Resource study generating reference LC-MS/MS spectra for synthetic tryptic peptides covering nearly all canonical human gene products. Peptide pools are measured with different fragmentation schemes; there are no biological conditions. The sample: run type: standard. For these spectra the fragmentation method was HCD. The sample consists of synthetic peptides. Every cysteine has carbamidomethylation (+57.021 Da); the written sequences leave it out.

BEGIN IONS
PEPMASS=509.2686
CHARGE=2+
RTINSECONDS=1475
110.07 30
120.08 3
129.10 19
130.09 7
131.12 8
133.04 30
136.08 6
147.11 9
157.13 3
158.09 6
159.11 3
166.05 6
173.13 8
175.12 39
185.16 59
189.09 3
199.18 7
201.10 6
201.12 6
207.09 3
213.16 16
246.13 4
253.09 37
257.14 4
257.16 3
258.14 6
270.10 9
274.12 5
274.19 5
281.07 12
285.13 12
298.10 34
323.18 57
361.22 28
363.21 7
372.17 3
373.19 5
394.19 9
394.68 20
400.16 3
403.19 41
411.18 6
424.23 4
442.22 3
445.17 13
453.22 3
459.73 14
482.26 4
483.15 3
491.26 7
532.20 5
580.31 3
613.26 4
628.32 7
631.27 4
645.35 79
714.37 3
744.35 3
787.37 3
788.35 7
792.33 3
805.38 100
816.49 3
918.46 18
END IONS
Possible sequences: {"VLCHFSVR": "99%"}
Elemental formula: C45H72N14O11S
Calculated monoisotopic mass: 1016.5226 Da
Share of listed intensity explained: 77%
Cleavages seen: 6 of 7
Ions assigned:
m/z 175.12: y1
m/z 274.19: y2
m/z 361.22: y3
m/z 645.35: y5
m/z 323.18: y5^2
m/z 805.38: y6
m/z 403.19: y6^2
m/z 918.46: y7
m/z 459.73: y7^2
m/z 213.16: b2
m/z 373.19: b3
m/z 744.35: b6
m/z 158.09: y1-17
m/z 257.16: y2-17
m/z 491.26: y4-17
m/z 628.32: y5-17
m/z 787.37: y6-18
m/z 788.35: y6-17
m/z 394.19: y6-18^2
m/z 394.68: y6-17^2
m/z 185.16: a2
m/z 246.13: internal LC-28
m/z 257.14: internal HF-28
m/z 270.10: internal CH-28
m/z 274.12: internal LC
m/z 285.13: internal HF
m/z 298.10: internal CH
m/z 411.18: internal LCH
m/z 445.17: internal CHF
m/z 532.20: internal CHFS
m/z 110.07: imm. H
m/z 120.08: imm. F
m/z 133.04: imm. C(cam)